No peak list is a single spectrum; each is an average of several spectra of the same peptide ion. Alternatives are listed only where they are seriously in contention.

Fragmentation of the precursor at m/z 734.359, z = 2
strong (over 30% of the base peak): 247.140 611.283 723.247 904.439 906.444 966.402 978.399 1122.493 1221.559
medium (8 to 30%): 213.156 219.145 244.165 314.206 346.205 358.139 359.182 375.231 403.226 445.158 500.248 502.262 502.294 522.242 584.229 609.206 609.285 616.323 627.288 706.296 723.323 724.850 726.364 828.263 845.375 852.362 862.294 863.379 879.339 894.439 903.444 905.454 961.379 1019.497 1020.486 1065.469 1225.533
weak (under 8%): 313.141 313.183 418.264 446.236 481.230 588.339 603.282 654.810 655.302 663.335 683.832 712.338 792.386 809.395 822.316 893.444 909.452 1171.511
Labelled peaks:
y8+	966.402
y10+	1122.493
y11+	1221.559
y11++	611.283
b2+	247.140
a2+	219.145
y7+	852.362
b4+	403.226
b6+	616.323
y5+	609.285
y6+	723.323
y2+	244.165
b5+	502.294
y4+	522.242
a4+	375.231
y9+	1065.469
b3+	346.205
y3+	359.182
int. NENS	445.158
y6-NH3+	706.296
a6+	588.339
Sequence: FVVGVNENSYDPK [confident]
PTMs: none
Formula: C66H98N16O22
Theoretical neutral mass: 1466.7042 Da
Bonds covered: 10 of 12
Stretches of unproven order: F1-V2, P12-K13

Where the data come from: The sample is from Zea mays. Fragmentation method: CID.